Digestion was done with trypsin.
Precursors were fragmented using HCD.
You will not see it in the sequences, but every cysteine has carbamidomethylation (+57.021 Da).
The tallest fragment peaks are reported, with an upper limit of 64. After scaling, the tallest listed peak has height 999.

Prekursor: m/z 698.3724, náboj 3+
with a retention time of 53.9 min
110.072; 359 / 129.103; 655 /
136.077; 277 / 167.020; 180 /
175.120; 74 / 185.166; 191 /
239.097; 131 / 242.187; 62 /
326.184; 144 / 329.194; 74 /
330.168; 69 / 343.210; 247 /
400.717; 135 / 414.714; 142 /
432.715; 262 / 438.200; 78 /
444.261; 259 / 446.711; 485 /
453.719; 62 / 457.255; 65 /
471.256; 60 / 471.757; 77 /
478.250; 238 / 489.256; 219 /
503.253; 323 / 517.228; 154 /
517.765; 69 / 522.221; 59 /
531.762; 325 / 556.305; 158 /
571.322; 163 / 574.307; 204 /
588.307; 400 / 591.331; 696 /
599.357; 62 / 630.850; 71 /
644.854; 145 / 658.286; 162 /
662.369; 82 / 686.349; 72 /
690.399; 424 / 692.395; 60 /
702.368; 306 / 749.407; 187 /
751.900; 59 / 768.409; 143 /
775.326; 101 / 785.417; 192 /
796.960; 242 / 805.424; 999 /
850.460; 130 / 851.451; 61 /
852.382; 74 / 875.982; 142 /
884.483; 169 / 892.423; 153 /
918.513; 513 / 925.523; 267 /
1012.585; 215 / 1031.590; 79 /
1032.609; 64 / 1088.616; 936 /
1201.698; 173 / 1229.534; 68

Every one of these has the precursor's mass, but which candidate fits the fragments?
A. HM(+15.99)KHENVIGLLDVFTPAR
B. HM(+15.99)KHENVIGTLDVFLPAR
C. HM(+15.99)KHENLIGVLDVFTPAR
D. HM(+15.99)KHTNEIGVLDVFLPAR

Answer: A
In terms of matched b and y ions, the counts are 18 for A, 9 for B, 12 for C and 2 for D.

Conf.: 0.99
Peak annotations: 110.072 = immonium H; 175.120 = y1; 326.184 = y3-NH3; 343.210 = y3; 438.200 = b7-NH3++; 444.261 = y4; 446.711 = b7++; 503.253 = b8++; 531.762 = b9++; 574.307 = y5-NH3; 588.307 = b10++; 591.331 = y5; 644.854 = b11++; 690.399 = y6; 702.368 = b12++; 751.900 = b13++; 775.326 = b6-H2O; 805.424 = y7; 892.423 = b7; 918.513 = y8; 1031.590 = y9; 1088.616 = y10; 1201.698 = y11